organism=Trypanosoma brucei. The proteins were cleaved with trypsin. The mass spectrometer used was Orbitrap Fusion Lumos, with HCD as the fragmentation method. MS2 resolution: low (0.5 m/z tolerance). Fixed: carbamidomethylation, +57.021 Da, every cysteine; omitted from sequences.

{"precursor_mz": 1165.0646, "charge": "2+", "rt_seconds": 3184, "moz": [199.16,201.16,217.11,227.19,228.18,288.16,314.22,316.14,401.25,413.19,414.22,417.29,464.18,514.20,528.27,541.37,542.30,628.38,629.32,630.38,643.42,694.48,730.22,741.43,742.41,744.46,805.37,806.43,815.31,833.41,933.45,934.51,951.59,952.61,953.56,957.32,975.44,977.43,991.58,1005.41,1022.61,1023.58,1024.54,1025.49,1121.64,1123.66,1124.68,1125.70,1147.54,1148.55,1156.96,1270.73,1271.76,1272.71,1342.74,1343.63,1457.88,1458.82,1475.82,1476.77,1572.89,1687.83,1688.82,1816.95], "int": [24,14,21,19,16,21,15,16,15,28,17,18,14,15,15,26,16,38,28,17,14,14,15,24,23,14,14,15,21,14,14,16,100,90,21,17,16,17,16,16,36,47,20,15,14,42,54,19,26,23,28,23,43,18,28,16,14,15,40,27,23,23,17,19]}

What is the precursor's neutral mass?
2328.115 Da = 2 × (m/z − 1.00728).

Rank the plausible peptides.
LLSEAEDDDAFTAPILSGAHEK, 0.99

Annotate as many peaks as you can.
a2: 199.16
b2: 227.19
b3: 314.22
y3: 413.19
b5: 514.20
y5: 541.37
y6: 628.38
b6: 643.42
y7: 741.43
y9-NH3: 934.51
y9: 951.59
y10: 1022.61
y11: 1123.66
y12: 1270.73
b14: 1475.82
b14 isotope: 1476.77

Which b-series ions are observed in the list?
b2, b3, b5, b6 and b14.